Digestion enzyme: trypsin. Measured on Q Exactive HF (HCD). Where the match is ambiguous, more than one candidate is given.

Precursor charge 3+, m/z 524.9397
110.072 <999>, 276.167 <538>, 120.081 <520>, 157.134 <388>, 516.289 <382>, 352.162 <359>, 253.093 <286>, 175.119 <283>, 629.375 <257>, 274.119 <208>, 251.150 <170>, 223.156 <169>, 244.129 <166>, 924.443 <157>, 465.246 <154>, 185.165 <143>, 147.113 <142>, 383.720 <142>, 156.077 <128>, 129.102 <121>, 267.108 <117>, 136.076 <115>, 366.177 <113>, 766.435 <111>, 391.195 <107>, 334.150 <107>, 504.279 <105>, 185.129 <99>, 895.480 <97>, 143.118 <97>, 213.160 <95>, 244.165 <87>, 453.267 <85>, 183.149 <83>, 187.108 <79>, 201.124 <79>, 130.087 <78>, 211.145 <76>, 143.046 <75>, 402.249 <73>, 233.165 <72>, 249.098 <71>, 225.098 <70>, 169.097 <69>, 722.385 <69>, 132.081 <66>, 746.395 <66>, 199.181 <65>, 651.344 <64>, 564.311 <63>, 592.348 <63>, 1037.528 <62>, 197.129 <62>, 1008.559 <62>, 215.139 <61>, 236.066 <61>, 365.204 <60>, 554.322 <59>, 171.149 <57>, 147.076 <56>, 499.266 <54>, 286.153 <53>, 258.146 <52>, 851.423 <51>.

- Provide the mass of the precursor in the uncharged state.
  By the relation M = (m/z − 1.00728) × 3, M is 1571.797 Da.

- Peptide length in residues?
  14 residues long.

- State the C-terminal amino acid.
  Residue: arginine (R).

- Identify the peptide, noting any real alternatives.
  AIVDHISDAFLDTR
How sure: 0.99

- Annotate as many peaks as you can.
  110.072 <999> imm(H), 276.167 <538> y2, 120.081 <520> imm(F), 157.134 <388> a2, 516.289 <382> ?, 352.162 <359> internal VDH, 253.093 <286> ?, 175.119 <283> y1, 629.375 <257> ?, 274.119 <208> ?, 251.150 <170> ?, 223.156 <169> ?, 244.129 <166> y4-NH3 2+, 924.443 <157> y8, 465.246 <154> internal IVDH, 185.165 <143> ?, 147.113 <142> ?, 383.720 <142> ?, 156.077 <128> ?, 129.102 <121> ?, 267.108 <117> ?, 136.076 <115> ?, 366.177 <113> internal DHI, 766.435 <111> ?, 391.195 <107> y3, 334.150 <107> ?, 504.279 <105> y4, 185.129 <99> b2, 895.480 <97> ?, 143.118 <97> ?, 213.160 <95> ?, 244.165 <87> ?, 453.267 <85> ?, 183.149 <83> ?, 187.108 <79> ?, 201.124 <79> ?, 130.087 <78> ?, 211.145 <76> ?, 143.046 <75> ?, 402.249 <73> ?, 233.165 <72> ?, 249.098 <71> ?, 225.098 <70> ?, 169.097 <69> ?, 722.385 <69> y6, 132.081 <66> ?, 746.395 <66> ?, 199.181 <65> ?, 651.344 <64> y5, 564.311 <63> ?, 592.348 <63> ?, 1037.528 <62> y9, 197.129 <62> ?, 1008.559 <62> ?, 215.139 <61> ?, 236.066 <61> ?, 365.204 <60> ?, 554.322 <59> ?, 171.149 <57> ?, 147.076 <56> ?, 499.266 <54> ?, 286.153 <53> ?, 258.146 <52> ?, 851.423 <51> b8.

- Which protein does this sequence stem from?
  Alpha-catenin-like protein hmp-1 (hmp-1, P90947, Caenorhabditis elegans), residues 379 to 392.